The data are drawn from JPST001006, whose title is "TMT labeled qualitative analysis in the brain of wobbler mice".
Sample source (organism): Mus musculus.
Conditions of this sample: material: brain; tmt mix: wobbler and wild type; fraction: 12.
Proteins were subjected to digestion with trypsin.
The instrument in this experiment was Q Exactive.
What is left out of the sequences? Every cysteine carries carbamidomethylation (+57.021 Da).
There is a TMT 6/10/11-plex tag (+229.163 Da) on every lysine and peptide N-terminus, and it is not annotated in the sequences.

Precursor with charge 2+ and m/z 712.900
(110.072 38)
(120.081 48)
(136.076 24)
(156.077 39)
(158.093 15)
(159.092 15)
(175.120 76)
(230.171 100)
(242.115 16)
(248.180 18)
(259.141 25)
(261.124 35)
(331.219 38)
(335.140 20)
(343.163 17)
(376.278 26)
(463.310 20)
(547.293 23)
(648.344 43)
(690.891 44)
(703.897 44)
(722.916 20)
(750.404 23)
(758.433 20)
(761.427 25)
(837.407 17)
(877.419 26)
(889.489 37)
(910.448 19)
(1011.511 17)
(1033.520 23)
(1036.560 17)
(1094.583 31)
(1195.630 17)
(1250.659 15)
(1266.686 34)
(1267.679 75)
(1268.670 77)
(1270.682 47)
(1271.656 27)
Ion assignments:
ion	m/z
y1 +R	175.120
y9	1094.583
b1 +T	331.219
b3 +SE	547.293
b4 +T	648.344
b5 +I	761.427
b6 +Q	889.489
b7 +F	1036.560
y1-NH3	158.093
y2-NH3	259.141
parent-H2O^2	703.897
F immonium	120.081
whole tag	230.171
Peptide matches:
- TSETIQFLTR (confidence 99%)
Mods: only the fixed ones | Source protein: EEF1A lysine methyltransferase 1 (Eef1akmt1, Q9CY45) | Location: 153-162 | Taxon: Mus musculus | Neutral mass: 1423.785 Da